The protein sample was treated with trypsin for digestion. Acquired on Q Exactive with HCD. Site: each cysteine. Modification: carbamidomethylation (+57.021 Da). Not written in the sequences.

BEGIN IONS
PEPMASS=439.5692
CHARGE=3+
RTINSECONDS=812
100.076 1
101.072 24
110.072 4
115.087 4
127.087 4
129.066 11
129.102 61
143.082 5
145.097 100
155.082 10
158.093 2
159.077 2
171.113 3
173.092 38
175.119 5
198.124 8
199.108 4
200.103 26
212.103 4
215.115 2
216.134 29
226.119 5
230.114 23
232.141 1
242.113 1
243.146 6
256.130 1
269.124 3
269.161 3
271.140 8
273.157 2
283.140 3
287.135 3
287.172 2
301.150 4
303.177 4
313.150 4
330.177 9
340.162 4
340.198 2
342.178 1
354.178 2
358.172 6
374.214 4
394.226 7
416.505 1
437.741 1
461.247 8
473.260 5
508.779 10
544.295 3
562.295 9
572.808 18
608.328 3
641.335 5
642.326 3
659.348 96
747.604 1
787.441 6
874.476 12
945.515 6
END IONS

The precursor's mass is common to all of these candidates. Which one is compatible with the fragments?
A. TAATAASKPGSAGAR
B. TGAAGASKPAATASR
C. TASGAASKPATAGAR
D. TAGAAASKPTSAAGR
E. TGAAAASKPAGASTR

Answer: D, TAGAAASKPTSAAGR. The counts of b and y ions that match are 7 for A, 8 for B, 6 for C, 21 for D and 16 for E.

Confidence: near certain
Peaks accounted for:
101.07	int(AG-CO)
115.09	int(AA-CO)
129.07	int(AG)
143.08	int(AA)
145.10	a2
155.08	b2-H2O
158.09	y1-NH3
159.08	int(AS)
171.11	int(PT-CO)
173.09	b2
175.12	y1
198.12	int(SK-H2O)
199.11	int(PT)
200.10	int(AGA)
212.10	b3-H2O
215.12	y2-NH3
216.13	int(SK)
230.11	b3
232.14	y2
269.16	int(ASK-H2O)
271.14	int(AGAA)
273.16	a4
283.14	b4-H2O
287.14	int(SAAG)
287.17	int(ASK)
301.15	b4
303.18	y3
330.18	y7^2+
354.18	b5-H2O
374.21	y4
394.23	y8^2+
437.74	y9^2+
461.25	y5
473.26	y10^2+
508.78	y11^2+
544.30	y12^2+
562.30	y6
572.81	y13^2+
608.33	y14^2+
642.33	y7-NH3
659.35	y7
787.44	y8
874.48	y9
945.52	y10